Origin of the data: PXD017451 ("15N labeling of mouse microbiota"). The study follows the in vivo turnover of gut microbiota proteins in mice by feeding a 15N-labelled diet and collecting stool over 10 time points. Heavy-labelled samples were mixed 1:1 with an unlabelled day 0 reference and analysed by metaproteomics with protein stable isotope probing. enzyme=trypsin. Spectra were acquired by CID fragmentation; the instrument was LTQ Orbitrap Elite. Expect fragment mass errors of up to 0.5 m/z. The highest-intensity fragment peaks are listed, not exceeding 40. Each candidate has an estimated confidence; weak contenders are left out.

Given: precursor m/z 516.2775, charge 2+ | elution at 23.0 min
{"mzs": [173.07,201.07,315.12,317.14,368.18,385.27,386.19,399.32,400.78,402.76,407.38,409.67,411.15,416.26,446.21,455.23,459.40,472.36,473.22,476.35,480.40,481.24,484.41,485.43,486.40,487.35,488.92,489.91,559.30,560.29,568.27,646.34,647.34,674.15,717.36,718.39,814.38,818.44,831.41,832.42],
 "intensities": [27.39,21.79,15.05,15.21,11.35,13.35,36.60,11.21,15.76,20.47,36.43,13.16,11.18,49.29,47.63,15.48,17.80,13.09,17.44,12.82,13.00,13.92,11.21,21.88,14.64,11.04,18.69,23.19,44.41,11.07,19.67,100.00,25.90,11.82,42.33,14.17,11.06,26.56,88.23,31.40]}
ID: SLNASIEAAR, 99%
Calculated mass: 1030.5407 Da; Precursor error: -0.3 ppm; Explained intensity: 66%; Bonds covered: 6 of 9; Specificity: one end was not made by the enzyme; Order not fixed by the main ion series: S1-L2, A8-R10
Fragment matches: 173.07: a(2)+ | 201.07: b(2)+ | 315.12: b(3)+ | 317.14: y(3)+ | 368.18: b(4)-H2O+ | 386.19: b(4)+ | 416.26: y(8)++ | 446.21: y(4)+ | 455.23: b(5)-H2O+ | 473.22: b(5)+ | 559.30: y(5)+ | 560.29: y(5)+ iso1 | 568.27: b(6)-H2O+ | 646.34: y(6)+ | 647.34: y(6)+ iso1 | 717.36: y(7)+ | 718.39: y(7)+ iso1 | 814.38: y(8)-NH3+ | 831.41: y(8)+ | 832.42: y(8)+ iso1